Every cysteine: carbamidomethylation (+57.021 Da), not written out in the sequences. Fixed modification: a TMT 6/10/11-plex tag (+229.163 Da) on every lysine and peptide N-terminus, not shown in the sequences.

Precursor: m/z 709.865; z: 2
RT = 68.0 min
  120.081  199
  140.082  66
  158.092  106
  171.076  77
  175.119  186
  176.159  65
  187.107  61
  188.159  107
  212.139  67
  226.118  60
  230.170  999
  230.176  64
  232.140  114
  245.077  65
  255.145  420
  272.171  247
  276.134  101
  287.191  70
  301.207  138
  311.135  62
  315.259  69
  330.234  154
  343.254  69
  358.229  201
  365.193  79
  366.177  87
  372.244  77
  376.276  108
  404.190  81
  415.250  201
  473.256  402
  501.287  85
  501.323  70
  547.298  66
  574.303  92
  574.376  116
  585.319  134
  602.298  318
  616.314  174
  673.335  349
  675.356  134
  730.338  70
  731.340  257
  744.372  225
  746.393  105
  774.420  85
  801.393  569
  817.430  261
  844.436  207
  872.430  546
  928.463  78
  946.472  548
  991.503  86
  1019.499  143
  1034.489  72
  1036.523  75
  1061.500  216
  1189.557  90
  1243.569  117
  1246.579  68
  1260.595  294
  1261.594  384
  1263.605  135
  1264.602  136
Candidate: QDEAAGAFQPR [very high, 99%]
PTMs: only the fixed ones | Explained intensity: 64% | Cleavages seen: 10 of 10
What each peak is: {"whole tag": 230.170, "b6": 801.393, "y9": 946.472, "b7": 872.430, "y2-NH3": 255.145, "b2": 473.256, "b4": 673.335, "b3": 602.298, "y8": 817.430, "y2": 272.171, "b5": 744.372, "y10": 1061.500, "a7": 844.436, "b1": 358.229, "immonium F": 120.081, "y1": 175.119, "a1": 330.234, "b8": 1019.499, "y6": 675.356, "y1-NH3": 158.092, "y7": 746.393, "int. FQ": 276.134, "a3": 574.303, "a8": 991.503, "int. GAFQ": 404.190, "y9-H2O": 928.463, "y4": 547.298, "int. DE": 245.077, "int. QP": 226.118}

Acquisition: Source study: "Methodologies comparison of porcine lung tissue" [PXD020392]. The material is from Sus scrofa domesticus. Proteins were subjected to digestion with trypsin. The instrument in this experiment was Orbitrap Fusion Lumos; ions were fragmented by HCD.